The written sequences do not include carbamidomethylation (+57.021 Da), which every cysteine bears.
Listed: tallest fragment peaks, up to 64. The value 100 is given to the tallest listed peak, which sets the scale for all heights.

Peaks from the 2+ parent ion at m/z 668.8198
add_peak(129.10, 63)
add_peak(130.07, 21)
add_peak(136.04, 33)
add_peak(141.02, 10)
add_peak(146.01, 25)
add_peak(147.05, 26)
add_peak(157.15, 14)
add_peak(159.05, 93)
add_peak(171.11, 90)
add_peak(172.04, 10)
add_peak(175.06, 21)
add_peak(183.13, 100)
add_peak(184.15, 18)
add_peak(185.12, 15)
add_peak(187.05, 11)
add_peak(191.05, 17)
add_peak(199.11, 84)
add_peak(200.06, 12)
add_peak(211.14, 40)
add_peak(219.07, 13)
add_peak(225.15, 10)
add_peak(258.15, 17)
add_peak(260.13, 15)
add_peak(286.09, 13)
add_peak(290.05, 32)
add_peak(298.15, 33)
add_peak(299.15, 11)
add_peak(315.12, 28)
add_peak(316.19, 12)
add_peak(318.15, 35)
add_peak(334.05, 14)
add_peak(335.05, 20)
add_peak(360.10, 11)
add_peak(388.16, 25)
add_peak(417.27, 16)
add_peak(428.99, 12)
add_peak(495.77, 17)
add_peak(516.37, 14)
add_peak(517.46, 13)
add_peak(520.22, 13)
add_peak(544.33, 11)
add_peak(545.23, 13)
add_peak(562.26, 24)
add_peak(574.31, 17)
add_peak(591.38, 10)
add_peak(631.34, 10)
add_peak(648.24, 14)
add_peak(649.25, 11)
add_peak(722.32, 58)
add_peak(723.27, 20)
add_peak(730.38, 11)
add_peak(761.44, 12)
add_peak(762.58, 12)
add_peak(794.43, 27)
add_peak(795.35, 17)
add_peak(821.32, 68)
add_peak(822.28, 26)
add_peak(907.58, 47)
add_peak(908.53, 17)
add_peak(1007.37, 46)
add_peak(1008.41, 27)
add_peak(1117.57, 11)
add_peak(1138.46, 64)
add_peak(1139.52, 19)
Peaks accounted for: 175.06 y1 +R, 335.05 y2 +C, 562.26 y4 +NL, 722.32 y5 +C, 821.32 y6 +V, 1007.37 y7 +W, 1138.46 y8 +M, 199.11 b2 +VV, 516.37 b4 +MW, 157.15 y1-H2O, 544.33 y4-H2O, 545.23 y4-NH3, 171.11 a2, 159.05 W immonium, 723.27 y5 isotope, 822.28 y6 isotope, 1008.41 y7 isotope, 1139.52 y8 isotope
Peptide call: VVMWVCNLCR - 99%
Calculated mass: 1335.6250 Da | Matched intensity: 43% | Backbone bonds with an ion: 7 of 9 | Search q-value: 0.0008 | Source protein: Regulating synaptic membrane exocytosis protein 1 (Rims1, Q9JIR4) | Position in protein: 180-189 | Organism: Rattus norvegicus | Precursor neutral mass: 1335.625 Da | Stretches of unproven order: N7-L8

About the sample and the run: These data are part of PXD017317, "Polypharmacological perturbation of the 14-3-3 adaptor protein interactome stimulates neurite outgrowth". The material is from Rattus norvegicus. Sample details: material: cortical neuron lysate; time: 7 days in vitro; extract: GST-14-3-3 epsilon pull-down. Proteolysis: trypsin. Instrument = Orbitrap Fusion. Fragments were measured at unit resolution, so match them within 0.5 m/z.